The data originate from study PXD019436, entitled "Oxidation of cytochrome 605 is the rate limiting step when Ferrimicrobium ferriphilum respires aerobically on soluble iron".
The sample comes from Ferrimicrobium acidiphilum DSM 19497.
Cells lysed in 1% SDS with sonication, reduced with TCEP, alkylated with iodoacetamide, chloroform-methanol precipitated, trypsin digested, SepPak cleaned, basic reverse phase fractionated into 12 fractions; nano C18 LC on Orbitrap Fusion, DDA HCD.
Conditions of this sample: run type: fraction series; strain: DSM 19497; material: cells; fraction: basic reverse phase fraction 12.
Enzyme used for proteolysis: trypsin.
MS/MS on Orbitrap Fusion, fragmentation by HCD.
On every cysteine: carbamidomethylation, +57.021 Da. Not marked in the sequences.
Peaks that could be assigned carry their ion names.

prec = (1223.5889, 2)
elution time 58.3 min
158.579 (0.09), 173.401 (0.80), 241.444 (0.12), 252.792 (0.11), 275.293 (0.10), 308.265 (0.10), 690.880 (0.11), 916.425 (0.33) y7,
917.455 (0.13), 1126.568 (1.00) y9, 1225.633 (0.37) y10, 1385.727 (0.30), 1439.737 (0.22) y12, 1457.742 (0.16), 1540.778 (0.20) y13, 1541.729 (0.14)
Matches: {"WFTDNELTDVVPLPQQSWDR": "90%"}
Modifications: none
Calculated monoisotopic mass: 2445.1601 Da
Cleavages seen: 5 of 19
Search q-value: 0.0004
Source protein: Bacterial extracellular solute-binding protein (FEAC_02050, A0A0D8FX36)
Position in protein: 182-201
Precursor neutral mass: 2445.163 Da
Stretches of unproven order: W1-L7, D9-V10, P12-L13, P14-R20